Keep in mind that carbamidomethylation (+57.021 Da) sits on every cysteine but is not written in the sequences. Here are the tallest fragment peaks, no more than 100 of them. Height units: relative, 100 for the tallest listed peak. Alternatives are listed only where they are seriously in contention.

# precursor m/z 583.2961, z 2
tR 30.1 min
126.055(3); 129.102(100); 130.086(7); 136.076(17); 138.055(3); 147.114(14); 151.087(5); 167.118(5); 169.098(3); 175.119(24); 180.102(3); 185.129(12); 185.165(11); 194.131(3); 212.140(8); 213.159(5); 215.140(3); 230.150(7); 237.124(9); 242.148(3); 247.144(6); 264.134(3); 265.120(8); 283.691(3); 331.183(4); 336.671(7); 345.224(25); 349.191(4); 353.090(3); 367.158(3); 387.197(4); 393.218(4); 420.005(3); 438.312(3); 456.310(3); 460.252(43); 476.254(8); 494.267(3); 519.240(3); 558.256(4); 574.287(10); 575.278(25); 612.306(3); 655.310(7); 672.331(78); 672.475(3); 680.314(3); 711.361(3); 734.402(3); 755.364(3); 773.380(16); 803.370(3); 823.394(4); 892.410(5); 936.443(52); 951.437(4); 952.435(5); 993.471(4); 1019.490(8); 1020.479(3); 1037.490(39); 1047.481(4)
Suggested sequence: KTYTPN(+0.98)DVAR, 0.98
Chemical formula: C50H80N14O18; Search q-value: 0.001; Stretches of unproven order: V8-A9
Ion assignments: y1 = 175.119, y3 = 345.224, y4 = 460.252, y5 = 575.278, y6 = 672.331, y6 2+ = 336.671, y7 = 773.380, y7 2+ = 387.197, y8 = 936.443, y9 = 1037.490, b2 = 230.150, b3 = 393.218, b4 = 494.267, y5-NH3 = 558.256, y6-NH3 = 655.310, y7-H2O = 755.364, y9-H2O = 1019.490, b2-H2O = 212.140, b4-H2O = 476.254, parent-H2O 2+ = 574.287, internal-TY-CO = 237.124, internal-TY = 265.120, imm Y = 136.076

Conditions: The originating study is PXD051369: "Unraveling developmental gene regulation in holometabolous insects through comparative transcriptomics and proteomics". Species sampled: Bombyx mori. The proteins had been digested by trypsin. The measurements used Orbitrap Exploris 480 as the mass spectrometer and HCD for fragmentation.